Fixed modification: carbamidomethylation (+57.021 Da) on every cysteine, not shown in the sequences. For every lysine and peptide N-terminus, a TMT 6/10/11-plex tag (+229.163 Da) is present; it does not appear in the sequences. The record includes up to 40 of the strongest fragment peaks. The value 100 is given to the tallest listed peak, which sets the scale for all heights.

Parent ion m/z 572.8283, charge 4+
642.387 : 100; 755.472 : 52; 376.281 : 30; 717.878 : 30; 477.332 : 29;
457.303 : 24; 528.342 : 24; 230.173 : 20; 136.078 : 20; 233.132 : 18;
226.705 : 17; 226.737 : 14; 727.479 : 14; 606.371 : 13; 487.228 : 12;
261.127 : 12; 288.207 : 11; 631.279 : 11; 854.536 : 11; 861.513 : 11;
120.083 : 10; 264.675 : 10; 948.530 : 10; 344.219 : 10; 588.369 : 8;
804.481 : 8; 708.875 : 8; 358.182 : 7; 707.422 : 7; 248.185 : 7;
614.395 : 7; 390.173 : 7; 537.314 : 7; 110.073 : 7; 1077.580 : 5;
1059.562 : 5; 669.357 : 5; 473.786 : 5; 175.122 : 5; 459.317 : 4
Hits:
1. NIANLVPPYESGPTETK - confident
PTMs: only the fixed ones
Calculated monoisotopic mass: 2287.2466 Da
Precursor mass error: +16.4 ppm
Matched intensity: 85%
Bonds covered: 15 of 16
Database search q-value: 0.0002
Measured neutral mass: 2287.284 Da
Stretches of unproven order: P8-Y9
Annotated peaks: 136.078: Imm-Y; 230.173: tag ion; 233.132: PY-CO internal; 261.127: PY internal; 344.219: b1+; 358.182: PPY internal; 376.281: y1+; 390.173: PYE internal; 457.303: b2+; 459.317: y2-H2O+; 477.332: y2+; 487.228: PPYE internal; 528.342: b3+; 588.369: y3-H2O+; 606.371: y3+; 614.395: a4+; 631.279: PPYESG internal; 642.387: b4+; 669.357: y10++; 707.422: y4+; 708.875: y11-H2O++; 717.878: y11++; 727.479: a5+; 755.472: b5+; 804.481: y5+; 854.536: b6+; 861.513: y6+; 948.530: y7+; 1059.562: y8-H2O+; 1077.580: y8+

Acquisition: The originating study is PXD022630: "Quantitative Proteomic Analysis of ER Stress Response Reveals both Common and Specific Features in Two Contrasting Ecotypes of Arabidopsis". The sample material stems from Arabidopsis thaliana. Experimental condition: material: whole seedlings. Proteolysis: trypsin. Spectra were acquired by HCD fragmentation; the instrument was Q Exactive.